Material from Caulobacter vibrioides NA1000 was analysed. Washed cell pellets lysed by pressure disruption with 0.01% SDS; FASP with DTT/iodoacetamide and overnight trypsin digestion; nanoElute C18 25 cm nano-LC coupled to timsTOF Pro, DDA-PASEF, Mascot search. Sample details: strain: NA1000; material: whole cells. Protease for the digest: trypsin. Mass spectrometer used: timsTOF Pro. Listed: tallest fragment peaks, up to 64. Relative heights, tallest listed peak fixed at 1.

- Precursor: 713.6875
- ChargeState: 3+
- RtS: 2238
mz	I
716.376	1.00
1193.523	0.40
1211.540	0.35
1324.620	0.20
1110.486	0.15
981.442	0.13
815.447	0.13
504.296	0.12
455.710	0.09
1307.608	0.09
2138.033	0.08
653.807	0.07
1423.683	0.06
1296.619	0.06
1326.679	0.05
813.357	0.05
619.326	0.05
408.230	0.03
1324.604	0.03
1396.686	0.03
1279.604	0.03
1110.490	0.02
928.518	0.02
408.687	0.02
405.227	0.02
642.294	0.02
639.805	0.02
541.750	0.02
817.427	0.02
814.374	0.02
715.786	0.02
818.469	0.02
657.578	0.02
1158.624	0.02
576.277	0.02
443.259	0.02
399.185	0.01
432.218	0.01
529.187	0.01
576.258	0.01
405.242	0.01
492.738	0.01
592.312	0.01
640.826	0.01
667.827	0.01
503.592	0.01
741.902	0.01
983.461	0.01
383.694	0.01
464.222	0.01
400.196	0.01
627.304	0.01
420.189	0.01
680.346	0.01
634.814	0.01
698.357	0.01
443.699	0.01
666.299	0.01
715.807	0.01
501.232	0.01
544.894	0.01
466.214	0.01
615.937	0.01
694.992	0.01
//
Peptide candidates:
#1 PGAAYHSEPAETLVPDVMVR, probability 98%
Modified residues: none | Elemental formula: C94H147N25O30S | Precursor error: -2.8 ppm | Explained intensity: 78% | Measured neutral mass: 2138.041 Da
Ion assignments: int(PAET) = 399.185; y3 = 405.227; y7²⁺ = 408.230; b9²⁺ = 455.710; y4 = 504.296; y5 = 619.326; b13-H2O²⁺ = 653.807; b7-H2O = 666.299; y6-H2O = 698.357; y6 = 716.376; b8 = 813.357; y7 = 815.447; y8 = 928.518; b10 = 981.442; b11 = 1110.486; y10 = 1158.624; b12-H2O = 1193.523; b12 = 1211.540; a13 = 1296.619; b13 = 1324.620; b14 = 1423.683